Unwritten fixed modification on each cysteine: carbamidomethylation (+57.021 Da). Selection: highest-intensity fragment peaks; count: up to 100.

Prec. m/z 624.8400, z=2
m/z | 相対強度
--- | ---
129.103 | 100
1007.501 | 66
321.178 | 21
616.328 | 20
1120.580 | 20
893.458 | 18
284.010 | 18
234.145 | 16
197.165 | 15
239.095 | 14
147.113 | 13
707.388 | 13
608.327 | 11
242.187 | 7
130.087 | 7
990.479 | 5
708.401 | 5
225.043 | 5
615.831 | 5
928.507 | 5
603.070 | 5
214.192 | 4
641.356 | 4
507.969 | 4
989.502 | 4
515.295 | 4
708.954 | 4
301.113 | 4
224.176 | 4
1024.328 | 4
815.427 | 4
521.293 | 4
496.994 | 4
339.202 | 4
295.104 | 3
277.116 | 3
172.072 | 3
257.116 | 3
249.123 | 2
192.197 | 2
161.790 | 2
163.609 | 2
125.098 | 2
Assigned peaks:
* 147.113 = y1 +K
* 234.145 = y2 +S
* 321.178 = y3 +S
* 521.293 = y5 +SI
* 608.327 = y6 +S
* 707.388 = y7 +V
* 893.458 = y9 +GE
* 1007.501 = y10 +N
* 1120.580 = y11 +I
* 242.187 = b2 +KI
* 641.356 = b6
* 815.427 = b8 +SS
* 928.507 = b9 +I
* 129.103 = y1-H2O
* 130.087 = y1-NH3
* 989.502 = y10-H2O
* 990.479 = y10-NH3
* 224.176 = b2-H2O
* 339.202 = b3-NH3
* 214.192 = a2
* 615.831 = precursor-H2O²⁺
* 616.328 = precursor-NH3²⁺
* 172.072 = internal NG
* 301.113 = internal NGE
Proposed peptides:
1. KINGEVSSISSK, probability 90%
PTMs: none
Molecular formula: C52H93N15O20
Calculated monoisotopic mass: 1247.6721 Da
Precursor mass error: -5.3 ppm
Matched intensity: 78%
Cleavages seen: 10 of 11
From protein: CD2-associated protein (CD2AP, Q9Y5K6)
Location: 425-436
Taxon: Homo sapiens
Residues the ladder does not order: G4-E5

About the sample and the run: organism=Homo sapiens. MS/MS fragmentation: HCD.